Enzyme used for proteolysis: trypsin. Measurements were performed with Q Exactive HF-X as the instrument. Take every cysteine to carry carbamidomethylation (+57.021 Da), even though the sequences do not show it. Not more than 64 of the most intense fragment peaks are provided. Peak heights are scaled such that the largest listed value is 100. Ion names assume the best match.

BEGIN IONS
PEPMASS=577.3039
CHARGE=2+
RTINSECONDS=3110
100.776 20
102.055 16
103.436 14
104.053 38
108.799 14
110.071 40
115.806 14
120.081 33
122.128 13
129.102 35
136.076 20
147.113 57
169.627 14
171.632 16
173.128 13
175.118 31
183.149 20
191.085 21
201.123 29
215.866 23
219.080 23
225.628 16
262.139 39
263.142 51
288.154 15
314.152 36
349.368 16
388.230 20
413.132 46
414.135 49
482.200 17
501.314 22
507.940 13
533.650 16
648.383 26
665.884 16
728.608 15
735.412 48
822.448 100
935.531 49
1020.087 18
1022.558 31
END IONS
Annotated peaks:
* 175.118 = y1 +R
* 388.230 = y3 +VN
* 501.314 = y4 +I
* 648.383 = y5 +F
* 735.412 = y6 +S
* 822.448 = y7 +S
* 935.531 = y8 +L
* 1022.558 = y9 +S
* 219.080 = b2 +MS
* 314.152 = b3-18
* 191.085 = a2
* 173.128 = internal-SL-28
* 201.123 = internal-SL
* 288.154 = internal-SLS
* 104.053 = imm. M
* 120.081 = imm. F
Likeliest peptide: MSLSSFIVNR
How sure: very strong
Alternative assignments: -
PTMs: none | Precursor mass error: -2.5 ppm | Explained intensity: 46% | Bonds covered: 8 of 9 | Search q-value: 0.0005 | Precursor neutral mass: 1152.593 Da